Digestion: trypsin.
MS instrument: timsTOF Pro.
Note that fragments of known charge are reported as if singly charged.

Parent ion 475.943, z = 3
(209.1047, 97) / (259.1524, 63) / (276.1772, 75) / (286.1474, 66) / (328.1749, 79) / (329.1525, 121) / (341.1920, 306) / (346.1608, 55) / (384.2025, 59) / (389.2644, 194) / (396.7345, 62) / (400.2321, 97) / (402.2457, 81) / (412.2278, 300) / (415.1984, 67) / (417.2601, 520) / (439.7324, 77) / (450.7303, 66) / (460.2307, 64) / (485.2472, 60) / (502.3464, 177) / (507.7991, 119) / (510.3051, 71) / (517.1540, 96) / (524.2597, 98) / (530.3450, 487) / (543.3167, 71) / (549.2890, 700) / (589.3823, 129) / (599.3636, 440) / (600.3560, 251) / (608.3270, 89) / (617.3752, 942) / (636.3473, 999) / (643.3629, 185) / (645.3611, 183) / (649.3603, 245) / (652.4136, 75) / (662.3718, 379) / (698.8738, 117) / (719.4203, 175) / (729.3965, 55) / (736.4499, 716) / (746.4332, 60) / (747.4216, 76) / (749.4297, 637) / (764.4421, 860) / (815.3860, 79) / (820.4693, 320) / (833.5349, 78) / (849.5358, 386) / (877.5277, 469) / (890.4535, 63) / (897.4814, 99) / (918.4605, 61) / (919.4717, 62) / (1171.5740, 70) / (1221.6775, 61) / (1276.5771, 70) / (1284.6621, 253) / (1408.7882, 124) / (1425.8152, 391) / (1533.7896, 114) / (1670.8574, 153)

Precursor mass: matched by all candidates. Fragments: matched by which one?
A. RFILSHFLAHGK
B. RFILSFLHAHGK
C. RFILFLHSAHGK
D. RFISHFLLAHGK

Pick B, RFILSFLHAHGK. Counting the matched b and y ions gives 7 for A, 11 for B, 6 for C and 5 for D.

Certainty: 0.99
Peak identities: y3 341.1920; y4 412.2278; y5 549.2890; y6 662.3718; b3 417.2601; b4 530.3450; b5 617.3752; b6 764.4421; b7 877.5277; b8^2 507.7991; b9^2 543.3167; y8-18^2 439.7324; b3-17 400.2321; b5-18 599.3636; b5-17 600.3560; b6-18 746.4332; b6-17 747.4216; a2 276.1772; a3 389.2644; a4 502.3464; a5 589.3823; a6 736.4499; a7 849.5358; prec 1425.8152; HA internal 209.1047; HAH internal 346.1608; SFLH internal 485.2472